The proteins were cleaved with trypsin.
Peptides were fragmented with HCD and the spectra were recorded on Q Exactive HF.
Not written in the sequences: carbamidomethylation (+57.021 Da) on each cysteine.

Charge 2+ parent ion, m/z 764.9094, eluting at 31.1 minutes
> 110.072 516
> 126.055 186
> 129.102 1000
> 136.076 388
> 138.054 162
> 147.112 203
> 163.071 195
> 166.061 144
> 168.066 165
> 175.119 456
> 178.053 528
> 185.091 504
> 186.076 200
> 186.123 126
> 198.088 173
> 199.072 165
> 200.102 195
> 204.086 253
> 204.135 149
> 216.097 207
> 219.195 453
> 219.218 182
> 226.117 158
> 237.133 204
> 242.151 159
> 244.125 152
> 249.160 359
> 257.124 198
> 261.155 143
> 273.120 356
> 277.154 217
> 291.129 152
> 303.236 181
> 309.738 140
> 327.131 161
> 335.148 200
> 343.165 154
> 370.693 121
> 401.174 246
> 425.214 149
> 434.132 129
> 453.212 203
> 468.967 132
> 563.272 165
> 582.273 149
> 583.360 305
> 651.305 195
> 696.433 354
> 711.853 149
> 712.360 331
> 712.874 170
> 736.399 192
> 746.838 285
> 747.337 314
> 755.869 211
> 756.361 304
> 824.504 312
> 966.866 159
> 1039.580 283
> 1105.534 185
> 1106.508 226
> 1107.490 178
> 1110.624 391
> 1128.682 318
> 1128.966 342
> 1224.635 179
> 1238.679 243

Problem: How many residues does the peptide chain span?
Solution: It has 15 residues.

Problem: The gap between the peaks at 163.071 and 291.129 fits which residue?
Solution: The separation is 128.058, consistent with glutamine (Q) at residue mass 128.059.

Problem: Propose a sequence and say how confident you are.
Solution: KAAAQLLQSQAQQSG, 99%

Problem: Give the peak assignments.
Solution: 163.071 is y2+, 273.120 is y3-H2O+, 291.129 is y3+, 401.174 is y4-H2O+, 583.360 is b6+, 696.433 is b7+, 824.504 is b8+, 1039.580 is b10+, 1110.624 is b11+, 1238.679 is b12+

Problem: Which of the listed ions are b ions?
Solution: b6, b7, b8, b10, b11 and b12.

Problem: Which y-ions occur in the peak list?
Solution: y2 and y3.